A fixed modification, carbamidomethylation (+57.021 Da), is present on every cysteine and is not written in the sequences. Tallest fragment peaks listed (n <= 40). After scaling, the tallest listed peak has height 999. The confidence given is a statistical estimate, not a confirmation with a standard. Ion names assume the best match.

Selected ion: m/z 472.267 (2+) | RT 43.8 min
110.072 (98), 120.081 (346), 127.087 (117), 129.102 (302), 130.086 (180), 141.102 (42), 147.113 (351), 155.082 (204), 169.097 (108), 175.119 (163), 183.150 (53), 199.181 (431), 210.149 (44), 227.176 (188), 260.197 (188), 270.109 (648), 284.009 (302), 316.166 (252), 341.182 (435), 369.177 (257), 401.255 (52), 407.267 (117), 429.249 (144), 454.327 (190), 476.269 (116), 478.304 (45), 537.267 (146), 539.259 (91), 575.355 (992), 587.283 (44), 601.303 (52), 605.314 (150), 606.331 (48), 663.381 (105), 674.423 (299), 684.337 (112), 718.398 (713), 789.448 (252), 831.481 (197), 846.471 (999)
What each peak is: 147.113: y1, 260.197: y2, 407.267: y3, 478.304: y4, 575.355: y5, 674.423: y6, 789.448: y7, 846.471: y8, 155.082: b2, 270.109: b3, 369.177: b4, 537.267: b6, 684.337: b7, 129.102: y1-H2O, 130.086: y1-NH3, 127.087: a2, 341.182: a4, 141.102: internal-PA-CO, 169.097: internal-PA, 316.166: internal-PAF, 429.249: internal-PAFL, 120.081: imm(F)
Interpretation: PGDVPAFLK - secure, 99%
Theoretical neutral mass: 942.5175 Da | Matched intensity: 68% | Bond coverage: 8 of 8 | Source protein: Solute carrier family 2, facilitated glucose transporter member 12 (SLC2A12, Q8TD20) | Species: Homo sapiens | Precursor neutral mass: 942.519 Da | Order taken from the database: none

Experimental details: The sample derives from Homo sapiens. The experiment used HCD for fragmentation.